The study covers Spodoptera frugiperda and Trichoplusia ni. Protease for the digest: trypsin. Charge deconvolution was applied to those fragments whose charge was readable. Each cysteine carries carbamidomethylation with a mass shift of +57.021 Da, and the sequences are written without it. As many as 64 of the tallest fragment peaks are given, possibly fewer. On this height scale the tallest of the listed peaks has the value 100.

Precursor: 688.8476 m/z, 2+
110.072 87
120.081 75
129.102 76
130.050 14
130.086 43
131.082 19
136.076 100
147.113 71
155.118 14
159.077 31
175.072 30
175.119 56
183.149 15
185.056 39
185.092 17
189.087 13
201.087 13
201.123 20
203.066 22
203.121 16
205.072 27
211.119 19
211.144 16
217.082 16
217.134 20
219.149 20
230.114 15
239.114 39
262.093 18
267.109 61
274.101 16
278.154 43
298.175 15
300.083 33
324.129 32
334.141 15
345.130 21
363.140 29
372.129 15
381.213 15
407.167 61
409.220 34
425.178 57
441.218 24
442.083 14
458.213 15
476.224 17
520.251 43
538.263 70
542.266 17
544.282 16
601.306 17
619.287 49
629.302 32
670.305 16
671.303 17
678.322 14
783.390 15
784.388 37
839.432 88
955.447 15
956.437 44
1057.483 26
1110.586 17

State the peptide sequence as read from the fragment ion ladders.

The precursor m/z of 688.8476 at charge 2+ translates to a neutral mass of 1375.681 Da.

y ions in order from the C-terminus, measured from water plus a proton (19.018):
y1 147.113: +128.095 = K
y2 278.154: +131.041 = M
y3 441.218: +163.064 = Y
y4 542.266: +101.048 = T
y5 629.302: +87.036 = S
y7 839.432: +210.130 = perhaps L/I + P (order unknown)
y ion 1110.586: +271.154 = a stretch that the mass alone does not identify
From the final y ion to the full peptide (MH+): 266.10 = perhaps E + H (order unknown)

b ions, from the N-terminus, starting at a proton (1.007):
b1 130.050: +129.043 = possibly E
b2 267.109: +137.059 = H
b3 324.129: +57.020 = G
b4 425.178: +101.049 = T
b5 538.263: +113.085 = L/I

These steps get as far as <gap 129.043>HGTL<gap 210.130>STYMK, leaving the gaps open. L is written for L/I.

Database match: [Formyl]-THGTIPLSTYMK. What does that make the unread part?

[Formyl]-T accounts for the 129.043 gap (calc. 129.043).
PL accounts for the 210.130 gap (calc. 210.137).
Total: 1375.681 Da calculated, 1375.681 Da from the precursor.

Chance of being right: 0.90
Peak labels: y1 (147.113); y2 (278.154); y3 (441.218); y4 (542.266); y5 (629.302); y7 (839.432); y10 (1110.586); b1 (130.050); b2 (267.109); b3 (324.129); b4 (425.178); b5 (538.263); y1-H2O (129.102); y1-NH3 (130.086); b4-H2O (407.167); b5-H2O (520.251); a2 (239.114); internal-GT-CO (131.082); internal-GT (159.077); internal-IP-CO (183.149); internal-ST (189.087); internal-LS (201.123); internal-IP (211.144); internal-PLS (298.175); internal-HGTI (409.220); Imm-H (110.072); Imm-Y (136.076)